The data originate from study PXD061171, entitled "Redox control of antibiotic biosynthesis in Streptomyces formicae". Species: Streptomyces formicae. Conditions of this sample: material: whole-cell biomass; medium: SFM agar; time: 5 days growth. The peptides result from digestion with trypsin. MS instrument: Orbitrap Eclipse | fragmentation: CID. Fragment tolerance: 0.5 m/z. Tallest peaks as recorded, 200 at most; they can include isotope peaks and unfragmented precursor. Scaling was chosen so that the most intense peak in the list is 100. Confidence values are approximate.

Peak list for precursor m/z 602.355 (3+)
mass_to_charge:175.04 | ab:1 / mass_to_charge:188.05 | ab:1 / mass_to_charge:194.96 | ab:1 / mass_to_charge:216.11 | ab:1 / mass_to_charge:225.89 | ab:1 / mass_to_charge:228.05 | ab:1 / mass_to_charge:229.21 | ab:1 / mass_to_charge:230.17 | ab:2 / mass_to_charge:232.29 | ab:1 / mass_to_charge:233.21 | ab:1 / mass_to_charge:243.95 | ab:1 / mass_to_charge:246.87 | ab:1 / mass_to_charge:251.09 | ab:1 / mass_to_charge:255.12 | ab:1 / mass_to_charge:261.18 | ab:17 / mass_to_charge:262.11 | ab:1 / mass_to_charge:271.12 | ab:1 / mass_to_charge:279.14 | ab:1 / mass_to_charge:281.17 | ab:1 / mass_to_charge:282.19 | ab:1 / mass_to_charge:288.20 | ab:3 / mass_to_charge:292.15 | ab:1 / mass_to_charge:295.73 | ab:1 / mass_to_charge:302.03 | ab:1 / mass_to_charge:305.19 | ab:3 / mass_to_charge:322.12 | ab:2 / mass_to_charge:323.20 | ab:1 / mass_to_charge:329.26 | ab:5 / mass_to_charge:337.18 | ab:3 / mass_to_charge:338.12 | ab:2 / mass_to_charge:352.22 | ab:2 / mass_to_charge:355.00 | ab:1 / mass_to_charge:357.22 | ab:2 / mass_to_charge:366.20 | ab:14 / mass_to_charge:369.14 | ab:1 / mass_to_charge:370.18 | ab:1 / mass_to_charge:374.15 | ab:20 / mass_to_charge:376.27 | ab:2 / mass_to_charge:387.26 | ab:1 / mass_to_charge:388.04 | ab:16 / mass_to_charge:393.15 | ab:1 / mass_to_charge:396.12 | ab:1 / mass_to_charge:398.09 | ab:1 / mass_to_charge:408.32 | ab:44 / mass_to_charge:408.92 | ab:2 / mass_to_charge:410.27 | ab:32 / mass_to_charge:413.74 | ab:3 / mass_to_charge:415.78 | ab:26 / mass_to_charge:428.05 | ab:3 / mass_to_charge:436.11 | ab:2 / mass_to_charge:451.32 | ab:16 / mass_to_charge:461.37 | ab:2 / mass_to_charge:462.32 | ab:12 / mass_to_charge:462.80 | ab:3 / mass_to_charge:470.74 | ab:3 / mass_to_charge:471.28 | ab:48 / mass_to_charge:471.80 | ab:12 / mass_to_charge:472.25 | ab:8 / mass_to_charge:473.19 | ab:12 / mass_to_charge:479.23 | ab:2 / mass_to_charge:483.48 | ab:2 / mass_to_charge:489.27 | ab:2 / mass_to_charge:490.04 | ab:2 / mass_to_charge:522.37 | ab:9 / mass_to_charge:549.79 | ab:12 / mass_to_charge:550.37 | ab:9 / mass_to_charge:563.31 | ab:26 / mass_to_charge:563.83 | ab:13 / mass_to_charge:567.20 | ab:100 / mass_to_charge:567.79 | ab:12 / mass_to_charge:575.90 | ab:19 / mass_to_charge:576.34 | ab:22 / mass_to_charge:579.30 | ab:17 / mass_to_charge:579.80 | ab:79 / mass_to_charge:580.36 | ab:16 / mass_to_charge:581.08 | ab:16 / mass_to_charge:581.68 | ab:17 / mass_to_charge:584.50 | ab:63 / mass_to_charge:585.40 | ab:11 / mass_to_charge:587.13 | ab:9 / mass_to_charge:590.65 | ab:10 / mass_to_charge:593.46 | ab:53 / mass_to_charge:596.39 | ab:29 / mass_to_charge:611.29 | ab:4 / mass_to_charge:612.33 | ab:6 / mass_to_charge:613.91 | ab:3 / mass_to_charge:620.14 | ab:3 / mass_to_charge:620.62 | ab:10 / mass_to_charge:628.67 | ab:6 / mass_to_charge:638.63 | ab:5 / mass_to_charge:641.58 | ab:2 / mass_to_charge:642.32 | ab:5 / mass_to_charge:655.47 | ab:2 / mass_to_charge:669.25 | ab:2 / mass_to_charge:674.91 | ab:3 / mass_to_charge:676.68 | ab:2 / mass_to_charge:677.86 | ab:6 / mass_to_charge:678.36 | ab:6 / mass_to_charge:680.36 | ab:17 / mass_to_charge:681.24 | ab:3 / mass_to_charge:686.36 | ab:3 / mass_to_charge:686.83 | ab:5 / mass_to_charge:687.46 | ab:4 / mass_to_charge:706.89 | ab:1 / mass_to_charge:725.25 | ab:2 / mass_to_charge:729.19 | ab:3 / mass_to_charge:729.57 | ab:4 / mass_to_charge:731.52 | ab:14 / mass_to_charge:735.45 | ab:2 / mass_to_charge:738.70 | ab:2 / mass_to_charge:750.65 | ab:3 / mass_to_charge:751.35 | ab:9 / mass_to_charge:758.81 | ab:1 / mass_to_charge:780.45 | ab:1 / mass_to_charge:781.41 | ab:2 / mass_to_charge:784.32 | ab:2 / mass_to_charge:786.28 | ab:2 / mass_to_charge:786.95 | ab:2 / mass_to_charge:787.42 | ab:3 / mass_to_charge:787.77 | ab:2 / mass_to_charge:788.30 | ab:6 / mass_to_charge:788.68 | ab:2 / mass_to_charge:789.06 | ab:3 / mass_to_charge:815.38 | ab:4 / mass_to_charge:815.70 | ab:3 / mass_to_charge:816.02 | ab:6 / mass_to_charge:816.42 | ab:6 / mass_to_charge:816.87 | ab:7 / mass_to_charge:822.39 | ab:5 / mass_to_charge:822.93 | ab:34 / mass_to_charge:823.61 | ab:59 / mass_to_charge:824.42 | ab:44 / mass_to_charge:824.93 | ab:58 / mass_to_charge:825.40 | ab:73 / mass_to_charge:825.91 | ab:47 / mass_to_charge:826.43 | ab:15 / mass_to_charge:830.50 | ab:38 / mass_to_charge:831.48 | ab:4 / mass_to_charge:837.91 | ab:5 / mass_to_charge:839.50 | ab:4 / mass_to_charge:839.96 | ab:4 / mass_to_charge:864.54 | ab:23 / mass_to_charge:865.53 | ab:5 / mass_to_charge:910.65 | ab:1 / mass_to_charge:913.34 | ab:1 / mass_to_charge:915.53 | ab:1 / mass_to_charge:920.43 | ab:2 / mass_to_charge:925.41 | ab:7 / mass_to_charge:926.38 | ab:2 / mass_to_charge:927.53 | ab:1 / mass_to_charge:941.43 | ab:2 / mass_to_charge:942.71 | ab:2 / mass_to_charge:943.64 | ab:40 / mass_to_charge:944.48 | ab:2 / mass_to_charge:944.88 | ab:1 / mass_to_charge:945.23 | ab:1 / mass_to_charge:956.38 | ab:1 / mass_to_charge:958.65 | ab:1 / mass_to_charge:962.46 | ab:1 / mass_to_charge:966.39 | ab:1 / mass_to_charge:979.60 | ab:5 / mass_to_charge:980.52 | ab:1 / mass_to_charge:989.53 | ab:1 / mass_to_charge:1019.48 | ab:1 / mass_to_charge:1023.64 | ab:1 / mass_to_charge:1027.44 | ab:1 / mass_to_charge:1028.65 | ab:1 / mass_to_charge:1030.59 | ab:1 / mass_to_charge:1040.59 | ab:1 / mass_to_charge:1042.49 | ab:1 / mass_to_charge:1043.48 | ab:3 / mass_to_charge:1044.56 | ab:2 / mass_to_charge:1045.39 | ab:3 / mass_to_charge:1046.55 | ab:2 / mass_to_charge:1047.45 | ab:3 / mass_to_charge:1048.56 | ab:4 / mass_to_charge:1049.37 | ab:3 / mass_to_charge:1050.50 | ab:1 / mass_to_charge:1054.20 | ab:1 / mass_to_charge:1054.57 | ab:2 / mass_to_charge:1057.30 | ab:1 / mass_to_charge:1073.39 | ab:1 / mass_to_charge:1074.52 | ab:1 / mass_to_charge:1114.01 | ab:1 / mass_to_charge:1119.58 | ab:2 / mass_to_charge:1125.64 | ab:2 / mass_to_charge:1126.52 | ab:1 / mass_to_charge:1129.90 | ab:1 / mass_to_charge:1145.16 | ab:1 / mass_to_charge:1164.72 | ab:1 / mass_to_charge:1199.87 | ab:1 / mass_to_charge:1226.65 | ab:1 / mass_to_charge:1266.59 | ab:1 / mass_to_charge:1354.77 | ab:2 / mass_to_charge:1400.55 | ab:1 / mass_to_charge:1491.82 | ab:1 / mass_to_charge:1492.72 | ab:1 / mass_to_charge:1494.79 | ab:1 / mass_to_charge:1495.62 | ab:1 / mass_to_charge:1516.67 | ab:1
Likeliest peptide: [TMTpro]-ERVHDLATGAK[TMTpro]
Estimated probability: 90%
Also possible: nothing close
Modifications: a TMTpro tag on the N-terminus and a TMTpro tag on K11 | Molecular formula: C66[13C]14H135N19[15N]4O23 | Monoisotopic mass: 1804.0452 Da | Backbone bonds with an ion: 8 of 10 | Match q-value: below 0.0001 | Protein's organism: Streptomyces formicae | Measured neutral mass: 1804.043 Da | Residues the ladder does not order: R2-H4
Peak annotations: 451.32 (y_1) | 522.37 (y_2) | 579.30 (y_3) | 680.36 (y_4) | 751.35 (y_5) | 864.54 (y_6) | 979.60 (y_7) | 686.36 (y_10^2+) | 471.28 (b_5^2+) | 1125.64 (b_7) | 563.31 (b_7^2+) | 613.91 (b_8^2+) | 642.32 (b_9^2+) | 549.79 (y_8-H2O^2+) | 462.32 (b_5-H2O^2+) | 596.39 (precursor-H2O^3+) | 681.24 (y_4 isotope) | 865.53 (y_6 isotope) | 980.52 (y_7 isotope) | 1126.52 (b_7 isotope)